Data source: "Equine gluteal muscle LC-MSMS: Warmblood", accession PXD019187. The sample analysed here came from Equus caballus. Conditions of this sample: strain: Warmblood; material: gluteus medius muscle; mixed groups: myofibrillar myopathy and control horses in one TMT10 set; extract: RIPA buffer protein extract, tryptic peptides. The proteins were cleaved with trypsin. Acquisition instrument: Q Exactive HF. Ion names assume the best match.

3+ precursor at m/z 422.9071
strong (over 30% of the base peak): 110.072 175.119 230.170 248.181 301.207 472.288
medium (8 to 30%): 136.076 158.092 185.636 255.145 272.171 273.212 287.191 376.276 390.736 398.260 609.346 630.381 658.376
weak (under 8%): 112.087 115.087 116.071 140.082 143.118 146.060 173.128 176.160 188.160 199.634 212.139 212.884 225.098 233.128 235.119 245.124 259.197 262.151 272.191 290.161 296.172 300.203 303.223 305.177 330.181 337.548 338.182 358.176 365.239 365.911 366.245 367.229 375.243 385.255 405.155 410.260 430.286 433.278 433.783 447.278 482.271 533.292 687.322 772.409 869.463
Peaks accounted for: 110.072 -> Imm-H; 112.087 -> Imm-R-NH3; 136.076 -> Imm-Y; 158.092 -> y1-NH3; 175.119 -> y1; 225.098 -> HS internal; 230.170 -> cleaved tag; 255.145 -> y2-NH3; 272.171 -> y2; 273.212 -> a1; 296.172 -> y5-H2O^2+; 301.207 -> b1; 305.177 -> y5^2+; 338.182 -> HSL internal; 358.176 -> PPY internal; 385.255 -> y3; 398.260 -> b2; 472.288 -> y4; 609.346 -> y5; 630.381 -> a4; 658.376 -> b4; 772.409 -> y6; 869.463 -> y7
Proposed peptides:
1) [TMT6plex]-APPYHSLPR [99%]
Molecular formula: C56[13C]4H92N15[15N]O14 | Calculated mass: 1265.7083 Da | Precursor error: -7.0 ppm | Intensity explained: 65% | Bond coverage: 8 of 8 | Protein match: Paxillin (PXN, A0A3Q2ICH4) | Protein's organism: Equus caballus | Neutral mass: 1265.699 Da